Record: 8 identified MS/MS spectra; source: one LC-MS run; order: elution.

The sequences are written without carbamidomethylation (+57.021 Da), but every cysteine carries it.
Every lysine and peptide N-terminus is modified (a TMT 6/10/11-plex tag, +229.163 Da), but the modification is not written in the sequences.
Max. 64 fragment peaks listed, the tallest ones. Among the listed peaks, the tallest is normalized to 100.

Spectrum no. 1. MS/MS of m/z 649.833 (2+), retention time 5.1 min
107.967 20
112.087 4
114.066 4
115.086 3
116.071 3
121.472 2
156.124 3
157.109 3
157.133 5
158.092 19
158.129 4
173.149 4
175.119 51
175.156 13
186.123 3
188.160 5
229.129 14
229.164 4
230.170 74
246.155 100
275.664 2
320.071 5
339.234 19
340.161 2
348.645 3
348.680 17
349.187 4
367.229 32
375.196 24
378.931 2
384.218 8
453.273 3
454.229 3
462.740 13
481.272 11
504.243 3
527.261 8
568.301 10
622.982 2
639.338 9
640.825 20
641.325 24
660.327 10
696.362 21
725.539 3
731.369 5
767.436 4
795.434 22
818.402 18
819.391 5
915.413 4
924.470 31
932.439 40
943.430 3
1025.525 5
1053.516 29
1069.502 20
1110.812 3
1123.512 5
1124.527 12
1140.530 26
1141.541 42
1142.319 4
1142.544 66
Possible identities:
  HNSAGVEEAR, probability 99%
Modified residues: only the fixed ones | Elemental formula: C50[13C]4H88N17[15N]O19 | Share of listed intensity explained: 69% | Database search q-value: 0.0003 | Protein: 1-deoxy-D-xylulose-5-phosphate synthase (dxs, A0A3T1CF53)
Matched peaks: 112.087 imm R-NH3; 157.109 y1-H2O+; 158.092 y1-NH3+; 175.119 y1+; 229.129 y2-NH3+; 230.170 whole tag; 246.155 y2+; 339.234 a1+; 348.680 b5++; 367.229 b1+; 375.196 y3+; 453.273 a2+; 454.229 b7-NH3++; 462.740 b7++; 481.272 b2+; 504.243 y4+; 527.261 b8++; 568.301 b3+; 639.338 b4+; 640.825 precursor-H2O++; 641.325 precursor-NH3++; 660.327 y6+; 696.362 b5+; 731.369 y7+; 767.436 a6+; 795.434 b6+; 818.402 y8+; 915.413 y9-NH3+; 924.470 b7+; 932.439 y9+; 1025.525 a8+; 1053.516 b8+

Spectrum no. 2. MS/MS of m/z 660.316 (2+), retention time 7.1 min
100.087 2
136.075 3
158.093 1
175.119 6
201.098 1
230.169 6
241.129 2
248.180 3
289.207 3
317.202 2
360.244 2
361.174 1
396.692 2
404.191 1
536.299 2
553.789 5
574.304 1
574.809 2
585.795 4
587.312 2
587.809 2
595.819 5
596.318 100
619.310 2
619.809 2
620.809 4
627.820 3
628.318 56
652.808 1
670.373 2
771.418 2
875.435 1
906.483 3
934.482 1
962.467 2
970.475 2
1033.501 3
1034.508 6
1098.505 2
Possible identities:
  SAM(+15.99)QATYM(+15.99)R, probability 90%
Modified residues: oxidation on M3 and oxidation on M8 | Elemental formula: C51[13C]4H91N14[15N]O18S2 | Share of listed intensity explained: 34% | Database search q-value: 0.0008
Matched peaks: 136.075 imm Y; 158.093 y1-NH3+; 175.119 y1+; 230.169 whole tag; 289.207 a1+; 317.202 b1+; 360.244 a2+; 628.318 precursor-CH4SO++; 670.373 b5-CH4SO+; 771.418 b6-CH4SO+; 934.482 b7-CH4SO+

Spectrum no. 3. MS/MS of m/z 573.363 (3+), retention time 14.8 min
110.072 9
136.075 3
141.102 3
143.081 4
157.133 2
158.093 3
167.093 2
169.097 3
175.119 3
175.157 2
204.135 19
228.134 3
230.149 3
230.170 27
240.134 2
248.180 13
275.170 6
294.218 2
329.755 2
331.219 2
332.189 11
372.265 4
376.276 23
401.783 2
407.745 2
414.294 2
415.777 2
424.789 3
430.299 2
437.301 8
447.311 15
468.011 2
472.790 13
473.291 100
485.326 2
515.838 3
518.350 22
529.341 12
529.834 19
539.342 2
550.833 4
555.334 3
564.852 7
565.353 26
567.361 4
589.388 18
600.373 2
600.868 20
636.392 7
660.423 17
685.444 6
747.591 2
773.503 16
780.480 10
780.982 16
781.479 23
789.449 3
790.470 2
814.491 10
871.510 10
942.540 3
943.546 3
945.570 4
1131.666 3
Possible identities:
  KVGSDIAAAAK, probability 99%
Modified residues: only the fixed ones | Elemental formula: C68[13C]12H139N16[15N]3O21 | Share of listed intensity explained: 59% | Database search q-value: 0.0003 | Protein: Large ribosomal subunit protein uL18 (rplR, A0A222EUZ8)
Matched peaks: 143.081 int AA; 230.170 whole tag; 294.218 b1++; 372.265 b3++; 376.276 y1+; 415.777 b4++; 447.311 y2+; 473.291 b5++; 518.350 y3+; 529.834 b6++; 565.353 b7++; 567.361 precursor-H2O+++; 589.388 y4+; 600.868 b8++; 636.392 b9++; 660.423 y5+; 773.503 y6+; 871.510 y7-NH3+; 945.570 b5+; 1131.666 y10+

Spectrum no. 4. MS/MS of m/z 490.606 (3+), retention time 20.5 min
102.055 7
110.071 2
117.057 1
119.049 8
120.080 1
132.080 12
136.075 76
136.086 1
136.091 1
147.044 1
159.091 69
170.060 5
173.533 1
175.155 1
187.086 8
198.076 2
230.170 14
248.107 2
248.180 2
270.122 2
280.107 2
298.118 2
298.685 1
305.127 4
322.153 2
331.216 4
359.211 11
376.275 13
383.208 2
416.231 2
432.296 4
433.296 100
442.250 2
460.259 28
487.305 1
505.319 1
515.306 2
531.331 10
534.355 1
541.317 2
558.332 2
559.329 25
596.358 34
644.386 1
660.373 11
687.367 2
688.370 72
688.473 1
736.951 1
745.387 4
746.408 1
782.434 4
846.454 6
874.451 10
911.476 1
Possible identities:
  ETVEWYGK, probability 99%
Modified residues: only the fixed ones | Elemental formula: C63[13C]8H106N12[15N]2O19 | Share of listed intensity explained: 86% | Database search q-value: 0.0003
Matched peaks: 102.055 imm E; 136.075 imm Y; 159.091 imm W; 230.170 whole tag; 298.685 y3++; 331.216 a1+; 359.211 b1+; 376.275 y1+; 383.208 y4-NH3++; 433.296 y2+; 442.250 b2-H2O+; 460.259 b2+; 531.331 a3+; 541.317 b3-H2O+; 559.329 b3+; 596.358 y3+; 660.373 a4+; 688.370 b4+; 782.434 y4+; 846.454 a5+; 874.451 b5+; 911.476 y5+

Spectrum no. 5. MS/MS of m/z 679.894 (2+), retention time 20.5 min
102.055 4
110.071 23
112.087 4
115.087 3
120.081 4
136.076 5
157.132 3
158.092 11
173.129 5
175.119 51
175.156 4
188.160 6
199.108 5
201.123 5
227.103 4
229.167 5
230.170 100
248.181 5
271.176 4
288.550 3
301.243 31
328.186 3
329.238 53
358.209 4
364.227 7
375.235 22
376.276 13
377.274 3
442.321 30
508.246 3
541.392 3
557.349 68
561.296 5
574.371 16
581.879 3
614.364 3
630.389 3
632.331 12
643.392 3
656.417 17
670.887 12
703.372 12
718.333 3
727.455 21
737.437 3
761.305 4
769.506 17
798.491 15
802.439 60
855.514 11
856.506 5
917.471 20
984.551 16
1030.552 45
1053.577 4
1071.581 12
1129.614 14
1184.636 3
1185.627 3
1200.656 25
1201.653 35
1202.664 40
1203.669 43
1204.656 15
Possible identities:
  VIDVAAGESLR, probability 99%
Modified residues: only the fixed ones | Elemental formula: C56[13C]4H104N15[15N]O19 | Share of listed intensity explained: 66% | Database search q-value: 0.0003
Matched peaks: 102.055 imm E; 112.087 imm R-NH3; 158.092 y1-NH3+; 173.129 int SL-CO; 175.119 y1+; 201.123 int SL; 230.170 whole tag; 271.176 y2-NH3+; 301.243 a1+; 328.186 int IDV; 329.238 b1+; 358.209 y3-NH3+; 375.235 y3+; 442.321 b2+; 557.349 b3+; 561.296 y5+; 632.331 y6+; 656.417 b4+; 670.887 precursor-H2O++; 703.372 y7+; 727.455 b5+; 798.491 b6+; 802.439 y8+; 855.514 b7+; 917.471 y9+; 984.551 b8+; 1030.552 y10+; 1053.577 b9-H2O+; 1071.581 b9+

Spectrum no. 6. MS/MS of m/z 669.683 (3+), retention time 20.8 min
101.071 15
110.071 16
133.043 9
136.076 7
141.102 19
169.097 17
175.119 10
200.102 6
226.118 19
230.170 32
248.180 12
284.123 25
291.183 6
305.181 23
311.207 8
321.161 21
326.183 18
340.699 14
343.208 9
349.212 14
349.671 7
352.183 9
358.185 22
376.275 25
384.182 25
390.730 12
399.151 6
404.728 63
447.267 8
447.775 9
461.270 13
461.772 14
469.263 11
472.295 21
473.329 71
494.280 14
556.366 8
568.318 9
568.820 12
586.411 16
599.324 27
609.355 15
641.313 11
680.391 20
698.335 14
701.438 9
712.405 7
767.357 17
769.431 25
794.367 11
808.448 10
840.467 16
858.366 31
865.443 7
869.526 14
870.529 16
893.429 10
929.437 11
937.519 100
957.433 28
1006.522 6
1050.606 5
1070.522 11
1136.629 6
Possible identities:
  TYM(+15.99)GCVLPAGLGQAPAR, probability 99%
Modified residues: oxidation on M3 | Elemental formula: C84[13C]4H144N23[15N]O25S2 | Share of listed intensity explained: 41% | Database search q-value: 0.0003 | Protein: Acetyl-CoA C-acyltransferase (D0Y83_11465, A0A222EVD0)
Matched peaks: 101.071 imm Q; 133.043 imm C(cam); 136.076 imm Y; 175.119 y1+; 226.118 int PAG; 230.170 whole tag; 326.183 y3-NH3+; 343.208 y3+; 469.263 y10++; 494.280 b2+; 599.324 y6+; 641.313 b3+; 698.335 b4+; 712.405 y7+; 769.431 y8+; 794.367 b5-CH4SO+; 840.467 y9+; 858.366 b5+; 929.437 a6+; 937.519 y10+; 957.433 b6+; 1006.522 b7-CH4SO+; 1050.606 y11+; 1070.522 b7+
Looks chimeric with: IEHAQIVDPADLPK/3 at m/z 668.72, with 376.275 y1+; 472.295 b2+; 473.329 y2+; 586.411 y3+; 609.355 b3+; 680.391 b4+; 701.438 y4+; 808.448 b5+; 869.526 y6+

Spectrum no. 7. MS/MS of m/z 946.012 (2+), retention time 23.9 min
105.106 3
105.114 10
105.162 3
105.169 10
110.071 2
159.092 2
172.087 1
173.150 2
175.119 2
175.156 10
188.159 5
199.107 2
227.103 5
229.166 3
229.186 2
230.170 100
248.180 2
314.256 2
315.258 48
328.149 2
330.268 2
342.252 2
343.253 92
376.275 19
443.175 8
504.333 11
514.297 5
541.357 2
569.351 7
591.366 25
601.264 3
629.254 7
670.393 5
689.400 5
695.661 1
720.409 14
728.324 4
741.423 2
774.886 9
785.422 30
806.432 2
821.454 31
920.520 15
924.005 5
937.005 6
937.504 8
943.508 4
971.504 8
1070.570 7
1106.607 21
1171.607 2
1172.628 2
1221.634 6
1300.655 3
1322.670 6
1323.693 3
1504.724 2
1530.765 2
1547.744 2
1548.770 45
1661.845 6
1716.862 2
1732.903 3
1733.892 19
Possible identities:
  LPETDWVTESQK, probability 99%
Modified residues: only the fixed ones | Elemental formula: C79[13C]8H137N17[15N]2O27 | Share of listed intensity explained: 82% | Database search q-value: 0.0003 | Protein: Ribosomal protein L11 methyltransferase (prmA, A0A3T1CJ79)
Matched peaks: 159.092 imm W; 199.107 int PE-CO; 227.103 int PE; 230.170 whole tag; 315.258 a1+; 328.149 int PET; 343.253 b1+; 376.275 y1+; 443.175 int PETD; 504.333 y2+; 541.357 a3+; 569.351 b3+; 591.366 y3+; 629.254 int PETDW; 670.393 b4+; 720.409 y4+; 728.324 int PETDWV; 774.886 y11++; 785.422 b5+; 821.454 y5+; 920.520 y6+; 937.005 precursor-H2O++; 937.504 precursor-NH3++; 943.508 a6+; 971.504 b6+; 1070.570 b7+; 1106.607 y7+; 1171.607 b8+; 1221.634 y8+; 1300.655 b9+; 1322.670 y9+; 1530.765 y11-H2O+; 1548.770 y11+

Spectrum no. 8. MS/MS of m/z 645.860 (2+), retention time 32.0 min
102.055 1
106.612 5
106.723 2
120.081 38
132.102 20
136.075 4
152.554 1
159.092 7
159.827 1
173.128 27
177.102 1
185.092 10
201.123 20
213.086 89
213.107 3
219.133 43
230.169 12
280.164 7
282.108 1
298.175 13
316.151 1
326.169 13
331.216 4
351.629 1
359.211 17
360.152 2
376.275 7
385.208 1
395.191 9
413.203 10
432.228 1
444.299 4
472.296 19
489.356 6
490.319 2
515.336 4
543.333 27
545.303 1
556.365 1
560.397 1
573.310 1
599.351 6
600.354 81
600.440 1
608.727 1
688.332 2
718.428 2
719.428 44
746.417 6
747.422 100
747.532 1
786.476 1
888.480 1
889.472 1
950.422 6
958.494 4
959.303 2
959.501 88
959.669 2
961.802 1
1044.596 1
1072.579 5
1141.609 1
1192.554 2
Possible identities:
  ELAGFPDISI, probability 99%
Modified residues: only the fixed ones | Elemental formula: C57[13C]4H96N11[15N]O18 | Share of listed intensity explained: 82% | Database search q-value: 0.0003 | Protein: Hydrogenase expression protein HupH (D0Y83_08545, A0A5P6NBB0)
Matched peaks: 102.055 imm E; 120.081 imm F; 132.102 y1+; 185.092 int PD-CO; 201.123 y2-H2O+; 213.086 int PD; 219.133 y2+; 230.169 whole tag; 316.151 int DIS; 326.169 int PDI; 331.216 a1+; 359.211 b1+; 360.152 int FPD; 413.203 int PDIS; 444.299 a2+; 472.296 b2+; 515.336 a3+; 543.333 b3+; 600.354 b4+; 719.428 a5+; 747.422 b5+; 959.501 b7+; 1044.596 a8+; 1072.579 b8+; 1141.609 b9-H2O+

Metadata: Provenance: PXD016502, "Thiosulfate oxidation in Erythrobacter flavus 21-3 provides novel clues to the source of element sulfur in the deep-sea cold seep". Taxonomy: Qipengyuania flava. The sample: strain: 21-3; genome: CP032228; material: cells; genotype: wild type; medium: 2216E marine broth in artificial seawater. enzyme=trypsin. Instrument: Q Exactive Plus (fragmentation by HCD).